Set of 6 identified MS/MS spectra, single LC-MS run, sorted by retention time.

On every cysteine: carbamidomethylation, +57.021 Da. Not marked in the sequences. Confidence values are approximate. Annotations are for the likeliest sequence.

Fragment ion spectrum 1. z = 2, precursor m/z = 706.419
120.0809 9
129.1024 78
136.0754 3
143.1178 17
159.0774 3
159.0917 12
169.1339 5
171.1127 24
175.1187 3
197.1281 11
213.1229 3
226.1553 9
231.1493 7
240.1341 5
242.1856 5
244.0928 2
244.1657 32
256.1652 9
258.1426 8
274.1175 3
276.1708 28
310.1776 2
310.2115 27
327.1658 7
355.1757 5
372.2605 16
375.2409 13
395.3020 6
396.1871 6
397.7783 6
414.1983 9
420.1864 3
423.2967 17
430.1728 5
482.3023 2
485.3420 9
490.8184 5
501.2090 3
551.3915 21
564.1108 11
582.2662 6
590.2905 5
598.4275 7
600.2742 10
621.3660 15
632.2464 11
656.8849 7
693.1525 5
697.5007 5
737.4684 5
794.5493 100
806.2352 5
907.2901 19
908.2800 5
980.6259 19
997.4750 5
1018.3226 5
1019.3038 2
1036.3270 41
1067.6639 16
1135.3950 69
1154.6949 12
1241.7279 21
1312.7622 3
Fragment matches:
244.1657  y2 +PK
372.2605  y3 +K
485.3420  y4 +L
598.4275  y5 +I
697.5007  y6 +V
794.5493  y7 +P
397.7783  y7++
980.6259  y8 +W
490.8184  y8++
1067.6639  y9 +S
1154.6949  y10 +S
1241.7279  y11 +S
621.3660  y11++
1312.7622  y12 +A
656.8849  y12++
171.1127  b2 +VA
258.1426  b3 +S
129.1024  y1-H2O
226.1553  y2-H2O
482.3023  y8-NH3++
240.1341  b3-H2O
327.1658  b4-H2O
414.1983  b5-H2O
600.2742  b6-H2O
143.1178  a2
159.0774  int. AS
169.1339  int. PV-CO
197.1281  int. PV
242.1856  int. LK
274.1175  int. SW
310.2115  int. PVI
423.2967  int. PVIL
551.3915  int. PVILK
159.0917  imm. W
Peptide: VASSSWPVILKPK (99%)

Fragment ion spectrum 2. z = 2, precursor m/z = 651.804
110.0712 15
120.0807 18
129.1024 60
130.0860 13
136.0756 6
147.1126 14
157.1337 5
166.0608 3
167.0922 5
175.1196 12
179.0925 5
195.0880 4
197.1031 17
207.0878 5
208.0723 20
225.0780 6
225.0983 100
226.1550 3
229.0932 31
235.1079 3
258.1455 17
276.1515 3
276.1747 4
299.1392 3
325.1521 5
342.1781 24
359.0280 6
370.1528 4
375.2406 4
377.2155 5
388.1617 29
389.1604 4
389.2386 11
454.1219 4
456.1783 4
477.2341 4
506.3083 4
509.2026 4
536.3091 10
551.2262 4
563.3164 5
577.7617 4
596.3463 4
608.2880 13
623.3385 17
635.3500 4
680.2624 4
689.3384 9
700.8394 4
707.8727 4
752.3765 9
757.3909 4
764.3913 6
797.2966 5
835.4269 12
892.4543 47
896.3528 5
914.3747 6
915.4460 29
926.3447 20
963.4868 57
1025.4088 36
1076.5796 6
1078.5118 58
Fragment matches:
147.1126  y1 +K
276.1515  y2 +E
389.2386  y3 +L
536.3091  y4 +F
623.3385  y5 +S
752.3765  y6 +E
915.4460  y7 +Y
1078.5118  y8 +Y
608.2880  y9++ +H
225.0983  b2 +SH
388.1617  b3 +Y
551.2262  b4 +Y
680.2624  b5 +E
914.3747  b7 +SF
129.1024  y1-H2O
130.0860  y1-NH3
258.1455  y2-H2O
207.0878  b2-H2O
370.1528  b3-H2O
896.3528  b7-H2O
197.1031  a2
235.1079  int. SF
456.1783  int. YYE
477.2341  int. ESFL
110.0712  imm. H
120.0807  imm. F
136.0756  imm. Y
Peptide: SHYYESFLEK (99%)

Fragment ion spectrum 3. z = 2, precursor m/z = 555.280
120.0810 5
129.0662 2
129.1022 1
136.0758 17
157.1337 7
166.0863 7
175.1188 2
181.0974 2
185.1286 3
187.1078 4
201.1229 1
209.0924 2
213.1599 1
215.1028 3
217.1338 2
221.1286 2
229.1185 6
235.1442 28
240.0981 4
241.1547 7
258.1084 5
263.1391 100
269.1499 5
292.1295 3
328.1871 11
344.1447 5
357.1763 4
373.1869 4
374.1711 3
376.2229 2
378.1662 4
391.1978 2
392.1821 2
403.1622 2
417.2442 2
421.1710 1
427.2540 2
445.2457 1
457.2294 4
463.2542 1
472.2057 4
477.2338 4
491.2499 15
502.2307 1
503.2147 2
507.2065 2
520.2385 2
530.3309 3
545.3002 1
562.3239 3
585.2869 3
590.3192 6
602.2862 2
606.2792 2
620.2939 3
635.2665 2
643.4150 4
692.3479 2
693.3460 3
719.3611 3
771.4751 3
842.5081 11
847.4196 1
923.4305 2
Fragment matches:
166.0863  y1 +F
391.1978  y3 +QP
520.2385  y4 +E
263.1391  b2 +YV
376.2229  b3 +I
491.2499  b4 +D
590.3192  b5 +V
719.3611  b6 +E
847.4196  b7 +Q
373.1869  y3-H2O
374.1711  y3-NH3
502.2307  y4-H2O
503.2147  y4-NH3
602.2862  y5-NH3
235.1442  a2
463.2542  a4
562.3239  a5
187.1078  int. DV-CO
201.1229  int. ID-CO
213.1599  int. VI
215.1028  int. DV
229.1185  int. ID
240.0981  int. EQ-H2O
258.1084  int. EQ
328.1871  int. VID
344.1447  int. DVE
357.1763  int. VEQ
427.2540  int. VIDV
457.2294  int. IDVE
472.2057  int. DVEQ
120.0810  imm. F
136.0758  imm. Y
Peptide: YVIDVEQPF (99%)

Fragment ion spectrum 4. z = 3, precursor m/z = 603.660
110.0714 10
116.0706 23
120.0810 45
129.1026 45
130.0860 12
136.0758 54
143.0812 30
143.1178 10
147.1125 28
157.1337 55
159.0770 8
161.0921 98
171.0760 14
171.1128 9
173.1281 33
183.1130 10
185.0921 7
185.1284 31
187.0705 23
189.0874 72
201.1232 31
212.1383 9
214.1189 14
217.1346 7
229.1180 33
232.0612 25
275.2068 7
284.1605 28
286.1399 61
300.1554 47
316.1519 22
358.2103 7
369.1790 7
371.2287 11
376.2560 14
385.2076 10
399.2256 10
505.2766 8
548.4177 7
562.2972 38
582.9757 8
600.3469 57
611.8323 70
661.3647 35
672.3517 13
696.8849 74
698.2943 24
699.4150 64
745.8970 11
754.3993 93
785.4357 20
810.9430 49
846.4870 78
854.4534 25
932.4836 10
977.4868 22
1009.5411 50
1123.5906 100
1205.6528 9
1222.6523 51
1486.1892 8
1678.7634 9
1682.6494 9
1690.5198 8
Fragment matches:
147.1125  y1 +K
275.2068  y2 +K
376.2560  y3 +T
600.3469  y5 +SH
699.4150  y6 +V
846.4870  y7 +F
1009.5411  y8 +Y
505.2766  y8++
1123.5906  y9 +N
562.2972  y9++
1222.6523  y10 +V
611.8323  y10++
661.3647  y11++ +V
696.8849  y12++ +A
754.3993  y13++ +D
810.9430  y14++ +L
854.4534  y15++ +S
189.0874  b2 +TS
129.1026  y1-H2O
130.0860  y1-NH3
171.0760  b2-H2O
284.1605  b3-H2O
161.0921  a2
143.1178  int. AV-CO
159.0770  int. DA-CO
171.1128  int. AV
173.1281  int. SL-CO
183.1130  int. SL-H2O
187.0705  int. DA
201.1232  int. SL
214.1189  int. VN
229.1180  int. LD
286.1399  int. DAV
300.1554  int. LDA
316.1519  int. SLD
385.2076  int. DAVV
399.2256  int. LDAV
110.0714  imm. H
120.0810  imm. F
136.0758  imm. Y
Peptide: TSLDAVVNYFVSHTKK (90%)

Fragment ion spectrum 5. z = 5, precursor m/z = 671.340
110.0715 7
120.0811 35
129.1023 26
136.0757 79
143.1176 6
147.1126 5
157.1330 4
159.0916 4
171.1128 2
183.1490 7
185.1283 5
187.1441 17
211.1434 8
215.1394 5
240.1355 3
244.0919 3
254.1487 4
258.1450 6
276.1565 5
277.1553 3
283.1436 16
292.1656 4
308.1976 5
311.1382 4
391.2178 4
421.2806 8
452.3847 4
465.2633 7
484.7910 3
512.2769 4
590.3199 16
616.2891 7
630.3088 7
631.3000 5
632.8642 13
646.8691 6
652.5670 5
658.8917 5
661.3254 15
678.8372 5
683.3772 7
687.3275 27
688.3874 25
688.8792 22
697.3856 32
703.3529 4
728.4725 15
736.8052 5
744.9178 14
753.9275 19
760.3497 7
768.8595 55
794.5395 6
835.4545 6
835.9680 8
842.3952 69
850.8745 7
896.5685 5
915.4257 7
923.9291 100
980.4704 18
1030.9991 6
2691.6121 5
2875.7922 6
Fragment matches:
147.1126  y1 +K
276.1565  y2 +E
512.2769  y4 +HV
630.3088  y10++
687.3275  y11++ +N
768.8595  y12++ +Y
842.3952  y13++ +F
923.9291  y14++ +Y
616.2891  y14+++
980.4704  y15++ +I
1030.9991  y16++ +T
292.1656  b2 +YK
590.3199  b10++
646.8691  b11++ +L
697.3856  b12++ +T
465.2633  b12+++
753.9275  b13++ +I
835.4545  b14++ +Y
129.1023  y1-H2O
258.1450  y2-H2O
760.3497  y12-NH3++
915.4257  y14-NH3++
688.3874  b12-H2O++
688.8792  b12-NH3++
744.9178  b13-H2O++
143.1176  int. GL-CO
171.1128  int. GL
187.1441  int. LT-CO
215.1394  int. LT
277.1553  int. IY
283.1436  int. YF-CO
311.1382  int. YF
110.0715  imm. H
120.0811  imm. F
136.0757  imm. Y
159.0916  imm. W
Peptide: YKKFWAGLQGLTIYFYNSNRDFQHVEK (90%)

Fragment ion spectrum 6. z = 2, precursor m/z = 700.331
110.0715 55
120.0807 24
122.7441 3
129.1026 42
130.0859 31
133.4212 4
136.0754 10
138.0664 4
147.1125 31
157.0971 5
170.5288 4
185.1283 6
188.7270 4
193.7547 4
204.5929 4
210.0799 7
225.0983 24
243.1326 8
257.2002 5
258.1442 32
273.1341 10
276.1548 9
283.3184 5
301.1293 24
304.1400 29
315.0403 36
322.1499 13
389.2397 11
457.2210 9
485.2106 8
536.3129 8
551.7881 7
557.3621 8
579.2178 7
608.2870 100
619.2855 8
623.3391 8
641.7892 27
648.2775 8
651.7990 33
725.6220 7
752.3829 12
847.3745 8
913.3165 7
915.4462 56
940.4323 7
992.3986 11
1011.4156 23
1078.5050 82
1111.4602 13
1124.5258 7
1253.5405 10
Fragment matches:
147.1125  y1 +K
276.1548  y2 +E
389.2397  y3 +L
536.3129  y4 +F
623.3391  y5 +S
752.3829  y6 +E
915.4462  y7 +Y
1078.5050  y8 +Y
608.2870  y9++ +H
651.7990  y10++ +S
322.1499  b3 +PSH
485.2106  b4 +Y
648.2775  b5 +Y
1011.4156  b8 +ESF
1253.5405  b10 +LE
129.1026  y1-H2O
130.0859  y1-NH3
258.1442  y2-H2O
304.1400  b3-H2O
157.0971  a2
457.2210  a4
225.0983  int. SH
243.1326  int. LE
273.1341  int. HY-CO
301.1293  int. HY
110.0715  imm. H
120.0807  imm. F
136.0754  imm. Y
Peptide: PSHYYESFLEK (99%)

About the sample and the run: The specimen is from Homo sapiens. How were the ions fragmented? By HCD.